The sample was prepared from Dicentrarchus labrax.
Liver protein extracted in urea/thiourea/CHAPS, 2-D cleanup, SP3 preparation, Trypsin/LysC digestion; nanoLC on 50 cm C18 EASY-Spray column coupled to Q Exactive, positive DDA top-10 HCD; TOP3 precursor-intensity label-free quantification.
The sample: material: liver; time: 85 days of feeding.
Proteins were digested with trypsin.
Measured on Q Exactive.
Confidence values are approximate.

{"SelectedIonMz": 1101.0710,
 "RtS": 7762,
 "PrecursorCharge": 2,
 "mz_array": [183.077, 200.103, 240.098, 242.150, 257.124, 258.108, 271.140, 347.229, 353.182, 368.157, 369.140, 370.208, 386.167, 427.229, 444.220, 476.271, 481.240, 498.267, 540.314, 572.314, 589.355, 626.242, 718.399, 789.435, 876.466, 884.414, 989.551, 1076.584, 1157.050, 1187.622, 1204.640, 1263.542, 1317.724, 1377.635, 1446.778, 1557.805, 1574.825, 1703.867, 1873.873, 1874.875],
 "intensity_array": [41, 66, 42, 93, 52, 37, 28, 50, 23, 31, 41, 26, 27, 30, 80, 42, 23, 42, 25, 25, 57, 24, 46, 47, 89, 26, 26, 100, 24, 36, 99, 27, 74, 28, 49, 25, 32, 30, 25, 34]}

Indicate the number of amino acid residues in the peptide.
19 residues in total.

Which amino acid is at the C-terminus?
Lysine, K.

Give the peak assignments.
internal QE-H2O (240.098), b2 (242.150), internal QQ (257.124), internal QE (258.108), y3 (347.229), b3-NH3 (353.182), internal QQE-H2O (368.157), b3 (370.208), internal QQE (386.167), y4 (476.271), b4-NH3 (481.240), b4 (498.267), y5 (589.355), y6 (718.399), y7 (789.435), y8 (876.466), b7 (884.414), y9 (989.551), y10 (1076.584), y11-NH3 (1187.622), y11 (1204.640), y12 (1317.724), y13 (1446.778), y14-NH3 (1557.805), y14 (1574.825), y15 (1703.867)

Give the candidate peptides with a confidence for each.
LQQQEQEIQSLSAEIESLK
Estimated probability: 99%
Alternative assignments: none in contention